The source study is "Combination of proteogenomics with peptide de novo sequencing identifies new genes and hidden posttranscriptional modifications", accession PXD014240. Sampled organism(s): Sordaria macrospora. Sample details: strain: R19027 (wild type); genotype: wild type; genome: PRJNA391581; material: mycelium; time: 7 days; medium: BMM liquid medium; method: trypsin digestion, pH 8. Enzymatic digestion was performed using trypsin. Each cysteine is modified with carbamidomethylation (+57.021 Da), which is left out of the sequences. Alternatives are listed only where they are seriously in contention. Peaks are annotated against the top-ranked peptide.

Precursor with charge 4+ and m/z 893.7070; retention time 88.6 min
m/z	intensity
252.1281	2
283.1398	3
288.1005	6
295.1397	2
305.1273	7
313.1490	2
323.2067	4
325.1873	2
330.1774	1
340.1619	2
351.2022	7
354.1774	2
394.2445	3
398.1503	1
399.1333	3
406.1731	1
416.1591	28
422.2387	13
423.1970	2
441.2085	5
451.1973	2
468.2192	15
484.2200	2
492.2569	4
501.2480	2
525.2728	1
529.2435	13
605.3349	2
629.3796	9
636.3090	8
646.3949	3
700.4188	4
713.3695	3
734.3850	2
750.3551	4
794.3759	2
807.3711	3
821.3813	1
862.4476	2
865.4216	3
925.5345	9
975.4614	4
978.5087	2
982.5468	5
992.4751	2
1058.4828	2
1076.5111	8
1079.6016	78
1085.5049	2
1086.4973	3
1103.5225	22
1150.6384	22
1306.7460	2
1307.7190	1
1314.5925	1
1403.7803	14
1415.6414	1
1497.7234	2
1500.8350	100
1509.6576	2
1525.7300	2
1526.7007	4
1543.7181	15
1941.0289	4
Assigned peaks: int(PGQ) 283.1398, b2 288.1005, int(PNT-H2O) 295.1397, int(PNT) 313.1490, int(PGVA) 325.1873, int(QPN) 340.1619, int(PPGV) 351.2022, int(QGPA) 354.1774, b3-H2O 398.1503, b3-NH3 399.1333, b3 416.1591, int(PPGVA) 422.2387, int(QPNT) 441.2085, int(PGQGQ) 468.2192, a4 501.2480, b4 529.2435, y5 629.3796, y6 700.4188, y8 925.5345, y9 982.5468, y10 1079.6016, y11 1150.6384, y14 1403.7803, b14-NH3 1415.6414, y15 1500.8350, y19 1941.0289
Call: [Acetyl]-MNQIPGQGQPGQGPAQPNTQPPGVAPGPQAPLMIR
Confidence: 90%
Not ruled out: none found
Elemental formula: C154H247N47O47S2
Monoisotopic mass: 3570.7824 Da
Explained intensity: 72%
Cleavages seen: 12 of 34
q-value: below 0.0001
From protein: Transcription initiation factor TFIID subunit 12 domain-containing protein (SMACR_03663, A0A8S9A2R1)
Protein positions: 1-35
Protein's organism: Sordaria macrospora
Residues whose order the peaks leave open: M1-N2, P5-Q16, P17-Q20, P22-V24, P28-Q29, P31-R35